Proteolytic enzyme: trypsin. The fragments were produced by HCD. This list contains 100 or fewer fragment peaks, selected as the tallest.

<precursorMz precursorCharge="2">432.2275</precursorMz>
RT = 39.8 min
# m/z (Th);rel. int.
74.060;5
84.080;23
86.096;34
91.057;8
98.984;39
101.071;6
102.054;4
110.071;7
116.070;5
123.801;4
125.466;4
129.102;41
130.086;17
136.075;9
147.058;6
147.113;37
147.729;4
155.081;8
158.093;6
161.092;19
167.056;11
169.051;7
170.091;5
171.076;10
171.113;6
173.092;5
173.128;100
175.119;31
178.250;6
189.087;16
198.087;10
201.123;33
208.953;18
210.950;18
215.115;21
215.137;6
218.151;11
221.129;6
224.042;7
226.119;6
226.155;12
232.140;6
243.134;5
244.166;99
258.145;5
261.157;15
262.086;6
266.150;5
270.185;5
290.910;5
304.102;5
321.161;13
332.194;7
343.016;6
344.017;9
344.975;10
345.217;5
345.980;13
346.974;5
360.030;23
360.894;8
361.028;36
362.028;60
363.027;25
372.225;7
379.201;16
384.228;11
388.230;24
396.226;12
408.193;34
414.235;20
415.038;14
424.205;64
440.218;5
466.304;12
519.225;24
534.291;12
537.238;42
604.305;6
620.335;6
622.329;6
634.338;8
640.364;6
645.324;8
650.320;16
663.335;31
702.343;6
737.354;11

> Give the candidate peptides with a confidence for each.
SLETTANK (0.95)

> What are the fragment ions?
a2+ (173.13) | y1-H2O+ (129.10) | y1+ (147.11) | imm L/I (86.10) | b2+ (201.12) | y6+ (663.34) | imm K-NH3 (84.08) | y1-NH3+ (130.09) | y2+ (261.16) | y5+ (534.29) | y6-H2O+ (645.32) | y3+ (332.19) | imm T (74.06) | imm E (102.05)